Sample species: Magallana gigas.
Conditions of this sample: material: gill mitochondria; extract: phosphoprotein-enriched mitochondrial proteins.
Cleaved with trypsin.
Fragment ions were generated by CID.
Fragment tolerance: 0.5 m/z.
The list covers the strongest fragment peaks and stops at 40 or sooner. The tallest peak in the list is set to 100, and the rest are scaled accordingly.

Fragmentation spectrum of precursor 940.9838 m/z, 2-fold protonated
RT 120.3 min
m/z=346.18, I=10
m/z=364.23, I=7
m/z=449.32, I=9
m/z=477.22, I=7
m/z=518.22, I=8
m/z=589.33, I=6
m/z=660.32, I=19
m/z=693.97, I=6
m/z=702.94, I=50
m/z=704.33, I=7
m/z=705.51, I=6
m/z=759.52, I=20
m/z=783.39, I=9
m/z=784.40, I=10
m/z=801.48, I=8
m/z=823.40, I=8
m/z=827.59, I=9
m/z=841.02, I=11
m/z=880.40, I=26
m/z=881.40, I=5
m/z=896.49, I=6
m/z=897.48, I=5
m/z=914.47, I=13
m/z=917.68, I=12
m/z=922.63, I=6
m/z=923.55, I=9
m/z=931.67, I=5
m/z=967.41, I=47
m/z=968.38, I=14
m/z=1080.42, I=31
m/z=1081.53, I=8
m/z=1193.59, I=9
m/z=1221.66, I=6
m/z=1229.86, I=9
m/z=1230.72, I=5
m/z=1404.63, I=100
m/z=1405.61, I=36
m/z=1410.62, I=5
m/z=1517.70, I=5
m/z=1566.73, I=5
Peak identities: 660.32 y(6), 823.40 y(7) +Y, 880.40 y(8) +G, 967.41 y(9) +S, 1080.42 y(10) +L, 1193.59 y(11) +L, 1404.63 y(13) +PN, 702.94 y(13)^2, 1517.70 y(14) +L, 759.52 y(14)^2, 841.02 y(15)^2 +Y, 364.23 b(3) +LSY, 477.22 b(4) +L, 801.48 b(7) +PNL, 914.47 b(8) +L, 1221.66 b(11) +SGY, 1566.73 b(14) +GC[+71.0371]N, 693.97 y(13)-18^2, 346.18 b(3)-18, 783.39 b(7)-18, 784.40 b(7)-17, 896.49 b(8)-18, 449.32 a(4), 881.40 y(8) 13C, 968.38 y(9) 13C, 1081.53 y(10) 13C, 1405.61 y(13) 13C
Likeliest peptide: LSYLPNLLSGYGC[+71.0371]NPAK
Conf.: 70%